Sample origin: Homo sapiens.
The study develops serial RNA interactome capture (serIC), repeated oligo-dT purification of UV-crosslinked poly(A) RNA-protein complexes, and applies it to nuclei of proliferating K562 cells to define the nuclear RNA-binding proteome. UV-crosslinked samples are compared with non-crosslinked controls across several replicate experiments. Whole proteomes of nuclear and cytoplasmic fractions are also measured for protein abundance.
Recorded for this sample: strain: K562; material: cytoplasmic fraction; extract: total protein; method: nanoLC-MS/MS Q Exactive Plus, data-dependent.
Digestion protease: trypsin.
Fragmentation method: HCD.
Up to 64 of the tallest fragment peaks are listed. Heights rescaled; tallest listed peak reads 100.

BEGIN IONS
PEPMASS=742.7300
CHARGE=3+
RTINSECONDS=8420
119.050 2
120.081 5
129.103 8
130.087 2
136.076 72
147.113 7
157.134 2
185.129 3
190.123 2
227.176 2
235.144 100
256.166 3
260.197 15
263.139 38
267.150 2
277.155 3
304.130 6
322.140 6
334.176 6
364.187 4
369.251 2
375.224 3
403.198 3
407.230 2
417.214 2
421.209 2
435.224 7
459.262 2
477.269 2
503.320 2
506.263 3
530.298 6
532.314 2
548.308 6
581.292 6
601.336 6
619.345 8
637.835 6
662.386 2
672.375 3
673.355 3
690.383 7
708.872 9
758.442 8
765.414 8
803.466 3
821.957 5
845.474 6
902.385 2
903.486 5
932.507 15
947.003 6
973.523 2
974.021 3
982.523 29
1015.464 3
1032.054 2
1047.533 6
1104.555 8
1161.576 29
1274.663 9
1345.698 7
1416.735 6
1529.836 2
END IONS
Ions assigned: y1 at 147.113, y2 at 260.197, y3 at 375.224, y4 at 503.320, y7 at 758.442, y8 at 845.474, y9 at 932.507, y10 at 1047.533, y11 at 1104.555, y12 at 1161.576, y12^2 at 581.292, y13 at 1274.663, y13^2 at 637.835, y14 at 1345.698, y14^2 at 673.355, y15 at 1416.735, y15^2 at 708.872, y16^2 at 765.414, y17^2 at 821.957, y18^2 at 903.486, y19^2 at 947.003, y20^2 at 982.523, y21^2 at 1032.054, b2 at 263.139, b3 at 334.176, b4 at 421.209, y1-H2O at 129.103, y1-NH3 at 130.087, y20-H2O^2 at 973.523, b4-H2O at 403.198, a2 at 235.144, int LA-CO at 157.134, int LA at 185.129, int LL at 227.176, int LAA at 256.166, int YL at 277.155, int ASY-H2O at 304.130, int ASY at 322.140, int SYL at 364.187, int LLAA at 369.251, int ASYL at 435.224, int SYLL at 477.269, Y immonium at 136.076, y20-H2O^2+i at 974.021
Likeliest peptide: YVASYLLAALGGN(deam)SSPSAKDIK
Conf.: very strong
Mods: deamidation on N13; Calculated mass: 2225.1580 Da; Cleavages seen: 19 of 21; Precursor neutral mass: 2225.168 Da